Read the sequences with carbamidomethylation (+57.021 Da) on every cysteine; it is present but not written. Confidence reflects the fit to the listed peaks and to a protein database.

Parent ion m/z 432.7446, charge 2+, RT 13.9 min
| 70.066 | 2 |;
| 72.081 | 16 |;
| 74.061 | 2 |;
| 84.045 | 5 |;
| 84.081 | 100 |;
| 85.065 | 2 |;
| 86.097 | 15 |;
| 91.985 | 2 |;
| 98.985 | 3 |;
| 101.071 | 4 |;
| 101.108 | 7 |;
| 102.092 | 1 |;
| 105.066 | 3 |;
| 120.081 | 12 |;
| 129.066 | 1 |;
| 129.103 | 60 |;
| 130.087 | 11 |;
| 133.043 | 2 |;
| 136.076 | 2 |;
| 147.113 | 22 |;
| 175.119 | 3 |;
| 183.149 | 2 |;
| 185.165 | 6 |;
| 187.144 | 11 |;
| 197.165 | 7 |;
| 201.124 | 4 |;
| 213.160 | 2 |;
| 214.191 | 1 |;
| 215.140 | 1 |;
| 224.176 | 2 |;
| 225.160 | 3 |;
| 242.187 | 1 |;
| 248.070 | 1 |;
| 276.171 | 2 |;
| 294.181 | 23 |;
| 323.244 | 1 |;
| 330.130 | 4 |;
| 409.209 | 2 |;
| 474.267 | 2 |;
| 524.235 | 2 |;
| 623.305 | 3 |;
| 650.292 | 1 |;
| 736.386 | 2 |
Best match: KLVDDFK
Probability correct: 99%
Other possibilities: none close
Chemical formula: C40H65N9O12; Mass error: -0.7 ppm; Observed mass: 863.475 Da; Order not fixed by the main ion series: none
Fragment assignments:
| 70.066 | 2 | (?);
| 72.081 | 16 | (immonium V);
| 74.061 | 2 | (?);
| 84.045 | 5 | (?);
| 84.081 | 100 | (immonium K-NH3);
| 85.065 | 2 | (?);
| 86.097 | 15 | (immonium L/I);
| 91.985 | 2 | (?);
| 98.985 | 3 | (?);
| 101.071 | 4 | (?);
| 101.108 | 7 | (a1);
| 102.092 | 1 | (?);
| 105.066 | 3 | (?);
| 120.081 | 12 | (immonium F);
| 129.066 | 1 | (?);
| 129.103 | 60 | (y1-H2O);
| 130.087 | 11 | (y1-NH3);
| 133.043 | 2 | (?);
| 136.076 | 2 | (?);
| 147.113 | 22 | (y1);
| 175.119 | 3 | (?);
| 183.149 | 2 | (?);
| 185.165 | 6 | (?);
| 187.144 | 11 | (?);
| 197.165 | 7 | (?);
| 201.124 | 4 | (?);
| 213.160 | 2 | (?);
| 214.191 | 1 | (a2);
| 215.140 | 1 | (?);
| 224.176 | 2 | (b2-H2O);
| 225.160 | 3 | (b2-NH3);
| 242.187 | 1 | (b2);
| 248.070 | 1 | (?);
| 276.171 | 2 | (y2-H2O);
| 294.181 | 23 | (y2);
| 323.244 | 1 | (b3-H2O);
| 330.130 | 4 | (internal VDD);
| 409.209 | 2 | (y3);
| 474.267 | 2 | (?);
| 524.235 | 2 | (y4);
| 623.305 | 3 | (y5);
| 650.292 | 1 | (?);
| 736.386 | 2 | (y6)

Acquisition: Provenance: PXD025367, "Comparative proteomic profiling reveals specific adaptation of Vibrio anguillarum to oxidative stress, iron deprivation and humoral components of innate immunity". The sample comes from Vibrio anguillarum. Enzyme used for proteolysis: trypsin. Spectra were recorded on Q Exactive using HCD fragmentation.